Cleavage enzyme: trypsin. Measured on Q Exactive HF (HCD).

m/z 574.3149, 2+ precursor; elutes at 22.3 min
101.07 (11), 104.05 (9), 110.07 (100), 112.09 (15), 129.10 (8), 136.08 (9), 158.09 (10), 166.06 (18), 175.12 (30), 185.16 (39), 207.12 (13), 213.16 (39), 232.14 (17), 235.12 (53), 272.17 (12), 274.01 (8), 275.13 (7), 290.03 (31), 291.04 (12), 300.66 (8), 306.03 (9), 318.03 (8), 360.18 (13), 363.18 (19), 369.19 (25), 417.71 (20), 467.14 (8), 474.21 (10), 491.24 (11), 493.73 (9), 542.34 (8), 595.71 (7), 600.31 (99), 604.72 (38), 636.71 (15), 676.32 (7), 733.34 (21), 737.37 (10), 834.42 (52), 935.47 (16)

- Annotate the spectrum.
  {"Imm-H": 110.07, "Imm-R-NH3": 112.09, "y(1)-NH3": 158.09, "y(1)": 175.12, "a(2)": 185.16, "internal PH-CO": 207.12, "b(2)": 213.16, "internal PH": 235.12, "y(6)++": 300.66, "y(7)-H2O++": 360.18, "y(7)++": 369.19, "y(8)++": 417.71, "y(6)": 600.31, "y(7)": 737.37, "y(8)": 834.42, "y(9)": 935.47}

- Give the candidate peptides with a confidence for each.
  VITPHPGEAAR (0.99)

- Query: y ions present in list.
  y1, y6, y7, y8 and y9.

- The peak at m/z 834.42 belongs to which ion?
  mz=834.42; ion=y(8); description=the last 8 residues (PHPGEAAR), charge 1+